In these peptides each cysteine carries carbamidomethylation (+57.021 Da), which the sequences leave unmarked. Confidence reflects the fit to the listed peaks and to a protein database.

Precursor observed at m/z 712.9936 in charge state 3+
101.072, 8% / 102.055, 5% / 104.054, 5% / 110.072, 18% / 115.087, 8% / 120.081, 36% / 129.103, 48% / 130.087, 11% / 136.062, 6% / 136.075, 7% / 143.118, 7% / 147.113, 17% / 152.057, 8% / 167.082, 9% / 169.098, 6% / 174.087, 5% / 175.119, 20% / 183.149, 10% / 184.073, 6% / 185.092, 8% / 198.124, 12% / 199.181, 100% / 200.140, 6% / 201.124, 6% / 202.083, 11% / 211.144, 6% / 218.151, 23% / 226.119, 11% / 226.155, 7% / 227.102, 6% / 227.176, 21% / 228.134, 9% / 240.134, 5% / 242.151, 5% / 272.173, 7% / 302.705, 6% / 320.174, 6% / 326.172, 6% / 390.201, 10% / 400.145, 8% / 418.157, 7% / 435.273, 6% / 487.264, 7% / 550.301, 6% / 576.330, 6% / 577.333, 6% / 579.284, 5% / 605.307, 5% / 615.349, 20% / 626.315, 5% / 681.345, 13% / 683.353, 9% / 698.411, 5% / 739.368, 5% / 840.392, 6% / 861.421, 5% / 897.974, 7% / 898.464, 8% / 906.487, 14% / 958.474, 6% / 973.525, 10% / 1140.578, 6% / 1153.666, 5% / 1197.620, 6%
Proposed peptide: KS[Phospho]HLQPQLS[Phospho]PSSHDFLR
Match confidence: 0.99
PTMs: phosphorylation on S2 and phosphorylation on S9
Formula: C87H139N27O32P2
Matched intensity: 20%
Backbone bonds with an ion: 5 of 16
Protein: Mitogen activated protein kinase kinase 2 (mek-2, V5ILY0)
Position in protein: 350-366
Taxon: Neurospora crassa
Residues whose order the peaks leave open: K1-S9, S11-H13, F15-L16
Peak assignments:
- imm F, 120.081
- y1, 175.119
- imm H, 110.072
- b2-H3PO4, 198.124
- y12-H3PO4^2+, 683.353
- imm Q, 101.072
- b5-H3PO4, 576.330
- y3, 435.273
- y10-H3PO4, 1140.578
- y4, 550.301
- y8, 958.474
- y7, 861.421

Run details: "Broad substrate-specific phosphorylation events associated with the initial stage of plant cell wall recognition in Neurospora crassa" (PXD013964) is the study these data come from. Material from Neurospora crassa was analysed. Experimental condition: strain: FGSC 2489; genotype: wild type; medium: Vogel's salts, pre-grown on 2% sucrose; treatment: D-xylose; dose: 2 mM; time: 2 minute; extract: IMAC phosphopeptide enrichment. Peptides were produced with trypsin as the protease. For these measurements the instrument was Q Exactive.